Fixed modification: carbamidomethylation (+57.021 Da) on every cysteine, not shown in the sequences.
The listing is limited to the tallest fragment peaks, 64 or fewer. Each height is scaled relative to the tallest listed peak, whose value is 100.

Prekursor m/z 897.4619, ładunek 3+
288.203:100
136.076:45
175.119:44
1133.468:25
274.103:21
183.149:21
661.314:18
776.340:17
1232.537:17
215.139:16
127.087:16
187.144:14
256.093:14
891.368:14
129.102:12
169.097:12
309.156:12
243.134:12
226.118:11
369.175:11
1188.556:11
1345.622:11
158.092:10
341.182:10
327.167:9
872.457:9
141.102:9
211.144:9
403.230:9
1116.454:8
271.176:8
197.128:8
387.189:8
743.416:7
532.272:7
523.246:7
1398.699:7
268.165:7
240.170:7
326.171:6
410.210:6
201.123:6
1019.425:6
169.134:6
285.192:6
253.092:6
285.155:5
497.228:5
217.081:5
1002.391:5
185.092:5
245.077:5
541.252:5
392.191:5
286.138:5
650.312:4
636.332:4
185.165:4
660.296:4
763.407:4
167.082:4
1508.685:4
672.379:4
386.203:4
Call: LETIGNLIHDSVPISNDEANNAVVR (prob. 0.90)
Cleavages seen: 7 of 24; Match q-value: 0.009; Neutral mass: 2689.364 Da
Peaks accounted for:
288.203:100 "none"
136.076:45 "none"
175.119:44 "y(1)"
1133.468:25 "none"
274.103:21 "none"
183.149:21 "none"
661.314:18 "none"
776.340:17 "none"
1232.537:17 "none"
215.139:16 "a(2)"
127.087:16 "none"
187.144:14 "none"
256.093:14 "none"
891.368:14 "none"
129.102:12 "none"
169.097:12 "none"
309.156:12 "none"
243.134:12 "b(2)"
226.118:11 "none"
369.175:11 "none"
1188.556:11 "y(11)"
1345.622:11 "none"
158.092:10 "y(1)-NH3"
341.182:10 "none"
327.167:9 "none"
872.457:9 "y(8)"
141.102:9 "none"
211.144:9 "none"
403.230:9 "none"
1116.454:8 "none"
271.176:8 "none"
197.128:8 "none"
387.189:8 "none"
743.416:7 "y(7)"
532.272:7 "none"
523.246:7 "none"
1398.699:7 "y(13)"
268.165:7 "none"
240.170:7 "none"
326.171:6 "b(3)-H2O"
410.210:6 "none"
201.123:6 "none"
1019.425:6 "none"
169.134:6 "none"
285.192:6 "none"
253.092:6 "none"
285.155:5 "none"
497.228:5 "none"
217.081:5 "none"
1002.391:5 "none"
185.092:5 "none"
245.077:5 "none"
541.252:5 "none"
392.191:5 "none"
286.138:5 "none"
650.312:4 "none"
636.332:4 "none"
185.165:4 "none"
660.296:4 "none"
763.407:4 "none"
167.082:4 "none"
1508.685:4 "none"
672.379:4 "y(6)"
386.203:4 "none"

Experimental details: enzyme=trypsin. MS/MS fragmentation: HCD.